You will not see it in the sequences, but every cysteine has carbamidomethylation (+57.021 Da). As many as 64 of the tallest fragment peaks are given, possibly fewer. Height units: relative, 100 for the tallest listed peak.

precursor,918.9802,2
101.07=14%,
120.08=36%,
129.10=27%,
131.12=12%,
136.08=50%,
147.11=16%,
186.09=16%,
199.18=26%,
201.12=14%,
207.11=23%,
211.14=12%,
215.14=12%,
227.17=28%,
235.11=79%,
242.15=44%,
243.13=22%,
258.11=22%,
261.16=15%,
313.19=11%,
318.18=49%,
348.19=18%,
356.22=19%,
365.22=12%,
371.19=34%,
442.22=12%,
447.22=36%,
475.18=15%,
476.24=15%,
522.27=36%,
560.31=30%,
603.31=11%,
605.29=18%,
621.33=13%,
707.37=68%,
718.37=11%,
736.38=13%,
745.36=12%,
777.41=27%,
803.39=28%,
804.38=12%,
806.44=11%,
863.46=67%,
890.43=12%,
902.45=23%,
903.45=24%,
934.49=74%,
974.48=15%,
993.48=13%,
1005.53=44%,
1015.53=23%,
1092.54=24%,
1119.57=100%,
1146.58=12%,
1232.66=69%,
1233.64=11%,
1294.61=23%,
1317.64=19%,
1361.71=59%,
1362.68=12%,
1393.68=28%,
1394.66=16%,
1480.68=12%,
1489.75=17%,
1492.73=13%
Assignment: YALQELNAAGVFLEGNK
Probability correct: 0.99
Could also be: nothing close
Modifications: none | Chemical formula: C83H129N21O26 | Calculated monoisotopic mass: 1835.9418 Da | Share of listed intensity explained: 69% | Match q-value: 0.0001 | From protein: Amidohydrolase-related domain-containing protein (Mp_7g01790, A0AAF6BV55) | Organism: Marchantia polymorpha | Order taken from the database: Y1-A2
Matched peaks:
ion	m/z
y11	1119.57
b2	235.11
y9	934.49
y12	1232.66
y6	707.37
y8	863.46
y13	1361.71
imm. Y	136.08
y3	318.18
y10	1005.53
internal-LQ	242.15
y4	447.22
imm. F	120.08
internal-LQE	371.19
y5	560.31
y1-H2O	129.10
b8	903.45
a2	207.11
internal-EL	243.13
internal-QE	258.11
b3	348.19
b5	605.29
y14	1489.75
y1	147.11
internal-NA	186.09
b4	476.24
b9	974.48
y2	261.16
imm. Q	101.07
y14-H2O(2+)	736.38
internal-EL-CO	215.14
internal-ALQE	442.22
internal-ALQ	313.19
b6	718.37
y7	806.44

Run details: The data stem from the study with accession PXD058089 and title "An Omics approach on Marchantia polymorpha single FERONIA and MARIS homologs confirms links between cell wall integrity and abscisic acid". Organism: Marchantia polymorpha. Conditions of this sample: run type: fraction series; material: thallus with rhizoids; pooled conditions: Tak-1, Tak-2, Mpfer-1, Mpmri-1; extract: strong cation exchange fractionation; fraction: SCX fraction 6. Protease for the digest: trypsin. Precursors were fragmented using HCD; instrument: Q Exactive Plus.